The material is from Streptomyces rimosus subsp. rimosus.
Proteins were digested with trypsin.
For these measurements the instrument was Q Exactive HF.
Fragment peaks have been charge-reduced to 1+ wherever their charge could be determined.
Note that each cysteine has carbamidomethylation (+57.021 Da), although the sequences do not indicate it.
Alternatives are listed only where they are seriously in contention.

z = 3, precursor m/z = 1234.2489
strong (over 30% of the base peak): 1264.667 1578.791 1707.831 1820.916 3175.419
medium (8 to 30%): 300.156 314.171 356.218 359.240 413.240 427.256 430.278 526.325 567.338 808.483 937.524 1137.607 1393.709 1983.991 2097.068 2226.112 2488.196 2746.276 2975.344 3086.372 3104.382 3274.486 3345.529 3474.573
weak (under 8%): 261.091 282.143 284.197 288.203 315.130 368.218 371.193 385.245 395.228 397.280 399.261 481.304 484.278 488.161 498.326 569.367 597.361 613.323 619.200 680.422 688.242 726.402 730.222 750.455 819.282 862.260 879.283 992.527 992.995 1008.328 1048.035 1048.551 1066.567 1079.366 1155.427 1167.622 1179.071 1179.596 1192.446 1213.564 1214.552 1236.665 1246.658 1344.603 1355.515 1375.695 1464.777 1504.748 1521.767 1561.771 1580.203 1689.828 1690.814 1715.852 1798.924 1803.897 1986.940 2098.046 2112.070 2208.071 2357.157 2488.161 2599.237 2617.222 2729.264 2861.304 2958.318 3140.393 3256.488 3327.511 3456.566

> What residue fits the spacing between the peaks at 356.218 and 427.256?
Gap of 71.038 observed, consistent with residue mass 71.037 for alanine (A).

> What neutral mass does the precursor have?
Neutral mass = 3 × (m/z − 1.00728) = 3699.725 Da.

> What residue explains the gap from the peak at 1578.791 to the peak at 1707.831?
The two peaks differ by 129.040; this matches glutamate (E), residue mass 129.043.

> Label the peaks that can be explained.
288.203 = y2, 359.240 = y3, 430.278 = y4, 567.338 = y5, 680.422 = y6, 808.483 = y7, 937.524 = y8, 1066.567 = y9, 1167.622 = y10, 1264.667 = y11, 1393.709 = y12, 1521.767 = y13, 1578.791 = y14, 1707.831 = y15, 1820.916 = y16, 1983.991 = y17, 2097.068 = y18, 2226.112 = y19, 2357.157 = y20, 1179.071 = y20 2+, 2488.196 = y21, 2617.222 = y22, 2746.276 = y23, 2861.304 = y24, 2975.344 = y25, 3104.382 = y26, 3175.419 = y27, 3274.486 = y28, 3345.529 = y29, 3474.573 = y30, 356.218 = b3, 427.256 = b4, 526.325 = b5, 597.361 = b6, 726.402 = b7, 1213.564 = b11, 1344.603 = b12, 1048.551 = y9-H2O, 1246.658 = y11-H2O, 1375.695 = y12-H2O, 1504.748 = y13-NH3, 1561.771 = y14-NH3, 1689.828 = y15-H2O, 1690.814 = y15-NH3, 1803.897 = y16-NH3, 2599.237 = y22-H2O, 2729.264 = y23-NH3, 2958.318 = y25-NH3, 3086.372 = y26-H2O, 3256.488 = y28-H2O, 3327.511 = y29-H2O, 3456.566 = y30-H2O, 399.261 = a4, 498.326 = a5, 569.367 = a6, 261.091 = internal EM, 300.156 = internal EAV, 314.171 = internal LEA, 315.130 = internal AEN, 371.193 = internal EQL, 413.240 = internal LEAV, 488.161 = internal ENDE

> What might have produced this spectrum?
LLEAVAENDEEMMELYLEGQEPTEEQLHAAIR (prob. 99%)

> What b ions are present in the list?
b3, b4, b5, b6, b7, b11 and b12.

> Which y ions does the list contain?
y2, y3, y4, y5, y6, y7, y8, y9, y10, y11, y12, y13, y14, y15, y16, y17, y18, y19, y20, y21, y22, y23, y24, y25, y26, y27, y28, y29 and y30.

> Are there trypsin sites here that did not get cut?
Zero.